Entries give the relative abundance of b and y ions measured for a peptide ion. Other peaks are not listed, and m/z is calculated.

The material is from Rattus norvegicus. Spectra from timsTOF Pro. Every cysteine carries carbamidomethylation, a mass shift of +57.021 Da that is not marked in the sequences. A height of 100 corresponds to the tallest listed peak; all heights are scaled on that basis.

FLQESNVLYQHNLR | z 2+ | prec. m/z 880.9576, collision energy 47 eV
261.160	34	b2
288.203	35	y2
389.218	48	b3
402.246	100	y3
518.261	38	b4
539.305	54	y4
605.293	30	b5
667.363	93	y5
719.336	29	b6
818.404	24	b7
830.427	25	y6
931.488	55	b8
943.511	76	y7
1042.579	30	y8
1156.622	48	y9
1222.610	10	b10
1243.654	28	y10
1359.669	22	b11
1372.697	19	y11

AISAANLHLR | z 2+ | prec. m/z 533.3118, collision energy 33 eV
272.160	6	b3
343.198	20	b4
414.235	8	b5
425.262	21	y3
538.346	29	y4
652.389	17	y5
723.426	58	y6
778.421	20	b8
794.463	33	y7
881.495	100	y8
994.579	12	y9

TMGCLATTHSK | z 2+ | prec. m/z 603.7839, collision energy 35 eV
233.095	10	b2
234.145	9	y2
290.117	14	b3
371.204	21	y3
450.148	14	b4
472.251	21	y4
563.232	8	b5
573.299	36	y5
634.269	9	b6
644.336	49	y6
757.420	37	y7
917.451	22	y8
973.423	5	b9
974.472	100	y9
1060.455	1	b10
1105.513	4	y10

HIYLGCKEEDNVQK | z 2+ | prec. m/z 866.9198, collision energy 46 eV
275.171	68	y2
414.214	100	b3
488.283	68	y4
744.350	29	b6
989.490	53	y8
1245.557	12	b10
1458.668	66	b12
1482.689	39	y12

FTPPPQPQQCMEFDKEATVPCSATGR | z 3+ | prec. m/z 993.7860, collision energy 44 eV
346.176	100	b3
443.229	22	b4
748.341	41	y7
765.393	54	b7
847.409	50	y8
1019.494	48	y10
1148.536	23	y11
1441.624	8	b12

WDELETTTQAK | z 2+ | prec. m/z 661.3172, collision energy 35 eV
544.240	59	b4
548.304	100	y5
649.352	80	y6
778.394	61	y7
891.478	52	y8
1020.521	74	y9
1135.548	59	y10

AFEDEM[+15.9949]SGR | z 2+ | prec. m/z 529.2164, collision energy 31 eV
219.113	25	b2
319.172	18	y3
466.208	23	y4
595.250	40	y5
710.277	74	y6
839.320	100	y7